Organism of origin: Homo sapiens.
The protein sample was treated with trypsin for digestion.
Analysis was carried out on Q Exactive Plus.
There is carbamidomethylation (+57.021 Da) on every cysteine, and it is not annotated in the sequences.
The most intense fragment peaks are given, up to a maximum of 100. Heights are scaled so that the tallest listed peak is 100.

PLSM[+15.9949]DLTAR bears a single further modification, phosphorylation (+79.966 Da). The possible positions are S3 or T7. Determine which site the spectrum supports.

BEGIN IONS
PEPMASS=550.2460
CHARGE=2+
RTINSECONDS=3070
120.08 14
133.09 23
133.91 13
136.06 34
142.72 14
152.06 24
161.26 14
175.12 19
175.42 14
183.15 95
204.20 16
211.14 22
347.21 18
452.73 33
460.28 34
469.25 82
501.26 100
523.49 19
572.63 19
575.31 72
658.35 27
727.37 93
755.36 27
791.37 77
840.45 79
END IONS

The site is S3, that is, PLS[+79.9663]M[+15.9949]DLTAR. y3 at 347.21, y4 at 460.28 and y5 at 575.31: consistent with S3, not with T7.

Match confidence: 99%
Identified fragments: 501.26 (parent-H3PO4 2+), 183.15 (a2), 791.37 (y7-H3PO4), 575.31 (y5), 460.28 (y4), 452.73 (y8-H3PO4 2+), 658.35 (y6-CH4SO), 211.14 (b2), 175.12 (y1), 347.21 (y3)